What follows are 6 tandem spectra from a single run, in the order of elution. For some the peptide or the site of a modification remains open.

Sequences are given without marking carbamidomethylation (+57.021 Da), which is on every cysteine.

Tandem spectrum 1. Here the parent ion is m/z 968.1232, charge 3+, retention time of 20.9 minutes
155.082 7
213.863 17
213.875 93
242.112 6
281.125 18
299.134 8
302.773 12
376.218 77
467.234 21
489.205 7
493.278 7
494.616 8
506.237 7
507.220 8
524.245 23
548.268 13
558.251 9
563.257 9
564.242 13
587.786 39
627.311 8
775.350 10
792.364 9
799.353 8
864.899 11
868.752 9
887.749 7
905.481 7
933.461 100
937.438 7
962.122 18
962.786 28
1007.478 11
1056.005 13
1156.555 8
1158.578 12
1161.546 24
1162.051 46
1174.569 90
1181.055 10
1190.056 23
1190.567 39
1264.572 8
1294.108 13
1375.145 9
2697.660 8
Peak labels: 155.082 = b2, 242.112 = b3, 281.125 = b4-H2O, 299.134 = b4, 376.218 = y4, 467.234 = y10++, 493.278 = PP[Oxidation]GPK internal, 506.237 = b6-H2O, 507.220 = b6-NH3, 524.245 = b6, 548.268 = y6, 558.251 = P[Oxidation]GSKGD internal, 563.257 = b7-H2O, 564.242 = b7-NH3, 587.786 = y13++, 792.364 = b10, 864.899 = b20++, 887.749 = y30+++, 933.461 = y10, 962.122 = prec-H2O+++, 1007.478 = y22++, 1056.005 = y23++, 1161.546 = y26++, 1162.051 = y26++ M+1, 1174.569 = y13, 1181.055 = y27-H2O++, 1190.056 = y27++, 1190.567 = y27++ M+1, 1294.108 = y29-NH3++
Candidate: GPSGPQGPGGPP[Oxidation]GPKGNSGEP[Oxidation]GAP[Oxidation]GSKGDTGAK - very low

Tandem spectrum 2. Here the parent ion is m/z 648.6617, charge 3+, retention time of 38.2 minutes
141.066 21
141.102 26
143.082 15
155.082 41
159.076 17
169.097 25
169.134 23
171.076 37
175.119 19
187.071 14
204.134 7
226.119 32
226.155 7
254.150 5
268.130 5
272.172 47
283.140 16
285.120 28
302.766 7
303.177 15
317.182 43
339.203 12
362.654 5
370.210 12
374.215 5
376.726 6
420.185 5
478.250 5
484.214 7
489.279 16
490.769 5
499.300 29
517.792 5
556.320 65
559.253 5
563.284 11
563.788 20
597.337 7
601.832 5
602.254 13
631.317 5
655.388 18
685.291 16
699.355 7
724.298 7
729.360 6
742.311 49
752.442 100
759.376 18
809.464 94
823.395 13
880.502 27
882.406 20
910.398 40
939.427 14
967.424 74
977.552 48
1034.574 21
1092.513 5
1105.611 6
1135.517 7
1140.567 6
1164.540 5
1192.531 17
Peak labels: 141.066 = T[Dehydrated]G internal, 141.102 = PA-CO internal, 155.082 = GP internal, 159.076 = GE-CO internal, 169.097 = PA internal, 175.119 = y1, 187.071 = GE internal, 226.119 = GPA internal, 254.150 = GPV internal, 283.140 = GPAG internal, 303.177 = y3, 362.654 = b8-H2O++, 376.726 = y8++, 420.185 = b9++, 484.214 = b11++, 489.279 = y11++, 499.300 = y5, 517.792 = y12++, 556.320 = y6, 559.253 = b13-H2O++, 601.832 = y14++, 602.254 = b6, 655.388 = y7, 685.291 = b7, 724.298 = b8-H2O, 742.311 = b8, 752.442 = y8, 809.464 = y9, 880.502 = y10, 882.406 = a10, 910.398 = b10, 939.427 = a11, 967.424 = b11, 977.552 = y11, 1034.574 = y12, 1105.611 = y13, 1135.517 = b13, 1164.540 = a14, 1192.531 = b14
Candidate: SGDRGET[Dehydrated]GPAGPAGPVGPVGAR - fairly high
From protein: Collagen alpha-1(I) chain (COL1A1, P02452)
Position in protein: 1063-1084
Order taken from the database: S1-E6, P18-V19, G20-A21

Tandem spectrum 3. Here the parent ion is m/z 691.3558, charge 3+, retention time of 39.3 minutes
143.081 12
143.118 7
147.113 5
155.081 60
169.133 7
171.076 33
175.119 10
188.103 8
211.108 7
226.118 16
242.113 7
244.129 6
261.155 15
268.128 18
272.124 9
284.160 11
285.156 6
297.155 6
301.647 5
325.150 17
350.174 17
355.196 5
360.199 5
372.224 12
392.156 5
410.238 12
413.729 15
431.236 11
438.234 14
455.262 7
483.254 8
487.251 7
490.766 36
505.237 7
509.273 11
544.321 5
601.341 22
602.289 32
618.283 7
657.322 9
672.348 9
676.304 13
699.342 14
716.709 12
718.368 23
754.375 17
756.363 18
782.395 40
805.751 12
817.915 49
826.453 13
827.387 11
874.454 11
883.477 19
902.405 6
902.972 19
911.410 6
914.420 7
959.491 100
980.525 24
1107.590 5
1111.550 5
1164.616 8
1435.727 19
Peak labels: 143.081 = P[Oxidation]G-CO internal, 147.113 = y1, 155.081 = b2, 171.076 = P[Oxidation]G internal, 211.108 = PP[Oxidation] internal, 226.118 = AGP internal, 242.113 = GAP[Oxidation] internal, 244.129 = y5++, 261.155 = y3, 268.128 = b3, 284.160 = P[Oxidation]GL internal, 297.155 = a4, 325.150 = b4, 355.196 = P[Oxidation]GLA internal, 410.238 = a5, 438.234 = b5, 483.254 = P[Oxidation]GLAGA internal, 487.251 = y5, 509.273 = b6, 657.322 = y7, 672.348 = y23+++, 718.368 = y16++, 754.375 = y8, 782.395 = y18++, 817.915 = y19++, 874.454 = y20++, 902.972 = y21++, 959.491 = y22++, 1435.727 = y16
Candidate: GPP[Oxidation]GLAGAP[Oxidation]GLRGGAGPP[Oxidation]GPEGGK - low

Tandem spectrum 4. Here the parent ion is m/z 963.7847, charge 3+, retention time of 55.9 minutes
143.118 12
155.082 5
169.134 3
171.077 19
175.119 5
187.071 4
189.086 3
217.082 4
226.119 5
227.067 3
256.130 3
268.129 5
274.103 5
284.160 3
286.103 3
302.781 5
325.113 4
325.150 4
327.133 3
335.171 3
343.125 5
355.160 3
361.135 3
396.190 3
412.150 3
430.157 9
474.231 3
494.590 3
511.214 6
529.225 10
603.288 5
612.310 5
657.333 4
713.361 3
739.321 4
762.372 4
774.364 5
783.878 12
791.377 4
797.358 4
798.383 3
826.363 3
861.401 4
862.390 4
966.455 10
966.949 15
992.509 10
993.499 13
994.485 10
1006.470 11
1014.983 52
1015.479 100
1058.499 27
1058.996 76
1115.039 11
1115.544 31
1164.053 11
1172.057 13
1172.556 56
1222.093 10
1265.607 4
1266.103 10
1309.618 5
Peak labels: 175.119 = y1, 189.086 = a2, 217.082 = b2, 274.103 = b3, 343.125 = b4-H2O, 361.135 = b4, 430.157 = b5-H2O, 529.225 = b6-H2O, 603.288 = y10++, 774.364 = b8, 861.401 = b9, 966.455 = y16++, 966.949 = y16++ M+1, 1006.470 = y17-NH3++, 1014.983 = y17++, 1015.479 = y17++ M+1, 1058.499 = y18++, 1115.039 = y19++, 1172.057 = y20++
Candidate: SEGSSVNLSPPLEQCVPDRGQQYQ[Deamidated]GR - very low; alternatively SEGSSVNLSPPLEQCVPDRGQ[Deamidated]QYQGR - very low; alternatively SEGSSVNLSPPLEQCVPDRGQQ[Deamidated]YQGR - very low

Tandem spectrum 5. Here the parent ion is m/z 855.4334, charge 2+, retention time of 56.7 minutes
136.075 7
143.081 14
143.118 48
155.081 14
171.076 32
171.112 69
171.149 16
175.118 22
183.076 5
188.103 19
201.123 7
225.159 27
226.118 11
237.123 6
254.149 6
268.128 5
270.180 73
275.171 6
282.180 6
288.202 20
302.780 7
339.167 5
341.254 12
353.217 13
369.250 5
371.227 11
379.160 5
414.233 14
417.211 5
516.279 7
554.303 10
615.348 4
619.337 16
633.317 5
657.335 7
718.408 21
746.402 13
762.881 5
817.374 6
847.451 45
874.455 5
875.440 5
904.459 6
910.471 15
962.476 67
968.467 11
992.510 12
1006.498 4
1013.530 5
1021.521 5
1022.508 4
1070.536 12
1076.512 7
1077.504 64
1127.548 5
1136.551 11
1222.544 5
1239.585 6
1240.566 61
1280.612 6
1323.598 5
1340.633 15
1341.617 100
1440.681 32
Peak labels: 136.075 = Imm-Y, 143.118 = a2, 171.112 = b2, 175.118 = y1, 201.123 = VT internal, 270.180 = b3, 288.202 = y2, 341.254 = a4, 369.250 = b4, 371.227 = AVVT internal, 615.348 = b6-H2O, 619.337 = y5, 718.408 = y6, 847.451 = y7, 962.476 = y8, 1077.504 = y9, 1222.544 = y10-H2O, 1240.566 = y10, 1323.598 = y11-H2O, 1341.617 = y11, 1440.681 = y12
Candidate: VAVVTYN[Deamidated]N[Deamidated]EVTTEIR - high
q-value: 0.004
From protein: Collagen alpha-3(VI) chain (COL6A3, P12111)
Position in protein: 2445-2459
Order taken from the database: V1-A2, T11-E13

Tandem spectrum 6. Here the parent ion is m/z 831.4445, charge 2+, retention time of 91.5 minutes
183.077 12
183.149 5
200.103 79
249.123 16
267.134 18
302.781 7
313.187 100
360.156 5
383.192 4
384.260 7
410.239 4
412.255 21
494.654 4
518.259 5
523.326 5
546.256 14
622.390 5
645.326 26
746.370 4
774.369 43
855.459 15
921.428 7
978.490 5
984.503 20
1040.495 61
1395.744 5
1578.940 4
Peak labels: 183.077 = b2-NH3, 200.103 = b2, 249.123 = y2-H2O, 267.134 = y2, 313.187 = b3, 383.192 = PPST internal, 384.260 = a4, 412.255 = b4, 546.256 = PPSTY internal, 622.390 = b6, 645.326 = PPSTYV internal, 1040.495 = y9, 1395.744 = b13
Candidate: AQLVPLPPSTYVEFT - fairly high
From protein: Alpha-2-HS-glycoprotein (AHSG, P02765)
Position in protein: 188-202
Termini: one end was not made by the enzyme
Order taken from the database: A1-Q2, P5-L6, P7-E13, F14-T15

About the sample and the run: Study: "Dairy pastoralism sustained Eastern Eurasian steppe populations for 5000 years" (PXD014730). The sample was prepared from Homo sapiens. Sample details: material: dental calculus; extract: demineralized, SP3 protein extraction. Peptides were produced with trypsin as the protease. The mass spectrometer was Q Exactive.